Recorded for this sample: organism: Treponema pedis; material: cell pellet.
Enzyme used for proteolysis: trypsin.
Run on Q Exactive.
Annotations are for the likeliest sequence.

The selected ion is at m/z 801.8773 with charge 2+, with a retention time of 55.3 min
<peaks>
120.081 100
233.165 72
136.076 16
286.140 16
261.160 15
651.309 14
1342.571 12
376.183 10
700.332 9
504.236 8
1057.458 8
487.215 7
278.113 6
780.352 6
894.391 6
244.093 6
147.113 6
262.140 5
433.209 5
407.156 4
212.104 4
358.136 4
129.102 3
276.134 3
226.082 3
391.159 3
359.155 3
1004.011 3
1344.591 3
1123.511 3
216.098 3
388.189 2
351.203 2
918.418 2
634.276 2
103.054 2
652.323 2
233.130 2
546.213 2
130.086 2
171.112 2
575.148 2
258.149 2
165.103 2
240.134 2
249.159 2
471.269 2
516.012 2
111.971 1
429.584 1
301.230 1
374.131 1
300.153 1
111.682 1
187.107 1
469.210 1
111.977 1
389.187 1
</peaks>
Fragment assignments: 120.081 -> F immonium, 129.102 -> y1-H2O, 130.086 -> y1-NH3, 136.076 -> Y immonium, 147.113 -> y1, 171.112 -> IG internal, 216.098 -> NE-CO internal, 226.082 -> NE-H2O internal, 233.165 -> a2, 244.093 -> NE internal, 261.160 -> b2, 262.140 -> y2, 276.134 -> FQ internal, 278.113 -> YN internal, 286.140 -> IGD internal, 358.136 -> QND internal, 359.155 -> y3-NH3, 376.183 -> y3, 391.159 -> NEF internal, 407.156 -> YNE internal, 433.209 -> b4, 487.215 -> y4-NH3, 504.236 -> y4, 651.309 -> y5, 780.352 -> y6, 894.391 -> y7, 1057.458 -> y8
Leading candidate: FIGDLYNEFQNDK
Chance of being right: 99%
Calculated monoisotopic mass: 1601.7362 Da; Precursor mass error: +2.4 ppm; Bonds covered: 10 of 12; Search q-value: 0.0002; Protein: Ribonucleoside-diphosphate reductase subunit beta (nrdF, S6A821)